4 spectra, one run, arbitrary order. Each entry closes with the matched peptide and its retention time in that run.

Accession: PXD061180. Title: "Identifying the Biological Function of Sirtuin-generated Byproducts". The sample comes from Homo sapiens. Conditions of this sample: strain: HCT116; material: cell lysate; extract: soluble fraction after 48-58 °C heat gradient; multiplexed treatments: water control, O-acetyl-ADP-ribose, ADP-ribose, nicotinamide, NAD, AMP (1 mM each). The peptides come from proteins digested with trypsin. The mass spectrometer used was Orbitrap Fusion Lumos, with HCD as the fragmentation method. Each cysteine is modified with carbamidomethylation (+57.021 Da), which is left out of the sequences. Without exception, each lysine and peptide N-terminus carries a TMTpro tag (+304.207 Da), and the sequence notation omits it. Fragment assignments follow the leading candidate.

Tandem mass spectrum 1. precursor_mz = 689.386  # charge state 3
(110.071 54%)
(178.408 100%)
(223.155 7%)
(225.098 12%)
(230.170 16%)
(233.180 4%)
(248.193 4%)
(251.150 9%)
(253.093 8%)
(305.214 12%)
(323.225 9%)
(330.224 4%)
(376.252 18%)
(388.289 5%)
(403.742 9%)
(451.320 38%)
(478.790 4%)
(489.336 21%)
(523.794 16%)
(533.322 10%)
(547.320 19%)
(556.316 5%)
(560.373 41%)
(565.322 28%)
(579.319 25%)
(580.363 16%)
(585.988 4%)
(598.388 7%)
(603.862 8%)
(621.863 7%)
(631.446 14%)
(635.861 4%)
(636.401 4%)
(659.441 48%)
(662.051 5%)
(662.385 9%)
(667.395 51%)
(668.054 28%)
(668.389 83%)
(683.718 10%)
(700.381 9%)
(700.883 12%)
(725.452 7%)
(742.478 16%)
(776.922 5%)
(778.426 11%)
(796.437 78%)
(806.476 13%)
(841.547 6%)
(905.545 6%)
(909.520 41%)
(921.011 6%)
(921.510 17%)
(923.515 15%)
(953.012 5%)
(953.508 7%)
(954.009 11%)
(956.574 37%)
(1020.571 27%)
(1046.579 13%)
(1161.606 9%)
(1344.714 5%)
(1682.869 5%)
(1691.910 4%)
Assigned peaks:
m/z 796.437: y4
m/z 110.071: imm H
m/z 667.395: y3
m/z 659.441: b4
m/z 909.520: y5
m/z 560.373: b3
m/z 451.320: y1
m/z 956.574: b7-CH4SO
m/z 668.054: p-CH4SO+++
m/z 1020.571: b7
m/z 579.319: b8++
m/z 489.336: b2
m/z 376.252: b1
m/z 523.794: y6++
m/z 742.478: b5-CH4SO
m/z 580.363: y2
m/z 631.446: a4
m/z 806.476: b5
m/z 1046.579: y6
m/z 225.098: int DH-CO
m/z 305.214: intact tag
m/z 700.883: b10++ isotope
m/z 778.426: y4-H2O
m/z 683.718: p-NH3+++
m/z 251.150: int HL
m/z 700.381: b10++
m/z 1161.606: y7
m/z 253.093: int DH
m/z 223.155: int HL-CO
m/z 905.545: b6
m/z 841.547: b6-CH4SO
m/z 635.861: b9++
Sequence: ALAVM(ox)VDHLESEK
ID confidence: 99%
Not ruled out: none close
RT (min): 42.8

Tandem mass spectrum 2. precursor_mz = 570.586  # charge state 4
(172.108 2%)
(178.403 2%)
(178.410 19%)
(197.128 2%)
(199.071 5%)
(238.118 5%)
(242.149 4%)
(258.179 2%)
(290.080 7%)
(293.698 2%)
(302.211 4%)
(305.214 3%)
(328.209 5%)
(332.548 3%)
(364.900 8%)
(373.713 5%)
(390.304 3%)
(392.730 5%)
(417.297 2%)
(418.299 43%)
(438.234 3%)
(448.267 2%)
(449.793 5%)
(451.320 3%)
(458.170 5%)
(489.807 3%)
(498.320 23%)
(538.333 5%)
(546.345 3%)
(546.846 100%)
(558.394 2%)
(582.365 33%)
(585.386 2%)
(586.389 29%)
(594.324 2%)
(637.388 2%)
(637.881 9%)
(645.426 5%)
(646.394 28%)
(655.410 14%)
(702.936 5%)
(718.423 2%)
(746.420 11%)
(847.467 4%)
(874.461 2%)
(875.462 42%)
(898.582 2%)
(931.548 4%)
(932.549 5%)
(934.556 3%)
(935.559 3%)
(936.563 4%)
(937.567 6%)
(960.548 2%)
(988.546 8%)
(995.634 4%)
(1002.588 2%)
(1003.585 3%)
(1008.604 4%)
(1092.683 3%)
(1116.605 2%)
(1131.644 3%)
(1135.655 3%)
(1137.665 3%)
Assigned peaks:
m/z 546.846: y7++
m/z 418.299: b1
m/z 875.462: b5
m/z 582.365: y8++
m/z 586.389: b3
m/z 646.394: y9++
m/z 498.320: y6++
m/z 746.420: b4
m/z 637.881: y9-NH3++
m/z 988.546: b6
m/z 364.900: y7+++
m/z 290.080: int CE
m/z 449.793: y5++
m/z 458.170: int PACE
m/z 538.333: y7-NH3++
m/z 645.426: y3
m/z 702.936: y10++
m/z 995.634: y6
m/z 242.149: int IQ
m/z 847.467: y12++
m/z 1092.683: y7
m/z 390.304: a1
m/z 305.214: intact tag
m/z 332.548: y6+++
m/z 489.807: y6-NH3++
m/z 451.320: y1
m/z 448.267: int PPPR
m/z 718.423: a4
m/z 898.582: y5
m/z 1116.605: b7
m/z 960.548: a6
m/z 558.394: a3
Sequence: LPACEIQAPPPRPPK
ID confidence: 99%
Not ruled out: none close
RT (min): 37.6

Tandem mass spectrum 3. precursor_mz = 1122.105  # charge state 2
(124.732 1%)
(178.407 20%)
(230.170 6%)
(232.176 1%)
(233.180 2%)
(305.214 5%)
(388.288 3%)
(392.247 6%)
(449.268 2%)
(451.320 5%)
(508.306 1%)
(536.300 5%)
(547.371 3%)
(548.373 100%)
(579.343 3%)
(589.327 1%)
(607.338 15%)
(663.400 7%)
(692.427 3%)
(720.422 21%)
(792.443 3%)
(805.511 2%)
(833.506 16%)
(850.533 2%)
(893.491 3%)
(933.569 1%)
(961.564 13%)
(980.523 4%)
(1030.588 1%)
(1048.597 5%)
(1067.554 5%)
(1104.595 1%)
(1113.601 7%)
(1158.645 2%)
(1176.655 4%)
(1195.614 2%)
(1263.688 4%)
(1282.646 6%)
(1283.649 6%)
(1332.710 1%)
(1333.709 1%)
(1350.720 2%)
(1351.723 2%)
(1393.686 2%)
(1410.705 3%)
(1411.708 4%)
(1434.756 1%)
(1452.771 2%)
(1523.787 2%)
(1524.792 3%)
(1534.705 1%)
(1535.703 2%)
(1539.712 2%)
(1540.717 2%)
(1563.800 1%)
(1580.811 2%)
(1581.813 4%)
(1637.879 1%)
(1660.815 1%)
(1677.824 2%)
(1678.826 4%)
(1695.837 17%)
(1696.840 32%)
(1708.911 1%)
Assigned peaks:
m/z 548.373: y2
m/z 1696.840: b14 isotope
m/z 720.422: b5
m/z 1695.837: b14
m/z 833.506: b6
m/z 607.338: b4
m/z 961.564: b7
m/z 663.400: y3
m/z 1113.601: p-NH3++
m/z 392.247: b1
m/z 1283.649: y9 isotope
m/z 1282.646: y9
m/z 536.300: b3
m/z 451.320: y1
m/z 305.214: intact tag
m/z 1067.554: y7
m/z 1048.597: b8
m/z 1678.826: b14-H2O isotope
m/z 1176.655: b9
m/z 1581.813: b13 isotope
m/z 980.523: y6
m/z 1411.708: y10 isotope
m/z 1263.688: b10
m/z 692.427: a5
m/z 1410.705: y10
m/z 792.443: y4
m/z 893.491: y5
m/z 579.343: a4
m/z 1393.686: y10-NH3
m/z 449.268: b2
m/z 1580.811: b13
m/z 1351.723: b11 isotope
m/z 1158.645: b9-H2O
m/z 1195.614: y8
m/z 1677.824: b14-H2O
m/z 1523.787: y11
m/z 805.511: a6
m/z 1350.720: b11
m/z 933.569: a7
m/z 1333.709: b11-H2O isotope
m/z 589.327: b4-H2O
m/z 508.306: a3
m/z 1030.588: b8-H2O
m/z 1332.710: b11-H2O
Sequence: SGSALLQSQSSTEDPK
ID confidence: 99%
Not ruled out: none close
RT (min): 22.6

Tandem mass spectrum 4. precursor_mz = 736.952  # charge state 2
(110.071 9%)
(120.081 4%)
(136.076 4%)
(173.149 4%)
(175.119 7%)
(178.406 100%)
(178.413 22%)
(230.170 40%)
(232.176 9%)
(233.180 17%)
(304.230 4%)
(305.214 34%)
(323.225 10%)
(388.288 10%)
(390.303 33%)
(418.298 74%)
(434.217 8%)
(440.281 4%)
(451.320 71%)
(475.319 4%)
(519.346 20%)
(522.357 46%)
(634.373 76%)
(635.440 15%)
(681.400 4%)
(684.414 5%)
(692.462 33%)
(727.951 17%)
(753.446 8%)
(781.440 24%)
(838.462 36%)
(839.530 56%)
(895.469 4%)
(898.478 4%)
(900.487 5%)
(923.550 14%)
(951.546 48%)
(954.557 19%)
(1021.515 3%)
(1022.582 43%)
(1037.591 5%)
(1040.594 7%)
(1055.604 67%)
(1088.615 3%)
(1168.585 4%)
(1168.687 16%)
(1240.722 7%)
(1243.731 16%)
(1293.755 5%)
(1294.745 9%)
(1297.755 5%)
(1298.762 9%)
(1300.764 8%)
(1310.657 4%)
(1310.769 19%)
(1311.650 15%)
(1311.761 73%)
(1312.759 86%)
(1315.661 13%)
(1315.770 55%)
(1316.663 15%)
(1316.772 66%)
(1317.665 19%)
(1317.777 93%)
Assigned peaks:
m/z 634.373: b3
m/z 418.298: b1
m/z 451.320: y1
m/z 1055.604: y7
m/z 839.530: y5
m/z 951.546: b6
m/z 522.357: y2
m/z 1022.582: b7
m/z 838.462: b5
m/z 305.214: intact tag
m/z 390.303: a1
m/z 692.462: y4
m/z 781.440: b4
m/z 519.346: b2
m/z 954.557: y6
m/z 727.951: p-H2O++
m/z 635.440: y3
m/z 923.550: a6
m/z 753.446: a4
m/z 1037.591: y7-H2O
m/z 120.081: imm F
Sequence: ITDFGLAK
ID confidence: 99%
Not ruled out: none close
RT (min): 57.5